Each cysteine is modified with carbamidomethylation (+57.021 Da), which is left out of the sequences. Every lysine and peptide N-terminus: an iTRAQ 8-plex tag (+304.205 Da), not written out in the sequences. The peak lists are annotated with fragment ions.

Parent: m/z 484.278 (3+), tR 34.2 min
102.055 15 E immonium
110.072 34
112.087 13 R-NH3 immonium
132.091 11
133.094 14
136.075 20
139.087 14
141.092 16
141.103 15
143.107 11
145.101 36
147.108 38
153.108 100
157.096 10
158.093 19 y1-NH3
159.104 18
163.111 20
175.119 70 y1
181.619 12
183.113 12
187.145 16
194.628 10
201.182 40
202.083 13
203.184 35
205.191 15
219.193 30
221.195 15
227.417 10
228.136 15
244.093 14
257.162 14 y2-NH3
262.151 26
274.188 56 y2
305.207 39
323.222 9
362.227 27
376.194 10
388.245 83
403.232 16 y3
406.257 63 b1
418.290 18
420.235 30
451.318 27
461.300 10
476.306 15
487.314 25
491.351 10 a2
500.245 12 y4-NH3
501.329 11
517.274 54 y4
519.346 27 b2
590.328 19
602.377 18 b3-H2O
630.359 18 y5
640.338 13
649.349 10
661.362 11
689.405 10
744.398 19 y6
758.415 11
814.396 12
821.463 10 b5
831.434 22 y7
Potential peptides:
#1 TLTSNLNEVR - very strong, 99%
Mods: only the fixed ones; Molecular formula: C54[13C]7H107N18[15N]O21; Calculated monoisotopic mass: 1449.8094 Da; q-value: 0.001; Measured neutral mass: 1449.812 Da

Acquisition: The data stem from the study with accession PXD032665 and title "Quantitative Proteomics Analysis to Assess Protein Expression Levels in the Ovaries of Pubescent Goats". The biological material was derived from Capra hircus. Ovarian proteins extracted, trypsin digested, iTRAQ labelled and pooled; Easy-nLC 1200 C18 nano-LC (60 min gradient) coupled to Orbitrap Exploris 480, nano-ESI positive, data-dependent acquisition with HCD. Sample details: strain: Anhui white goat; material: ovary; itraq mix: prepubertal and pubertal ovaries. Enzyme: trypsin.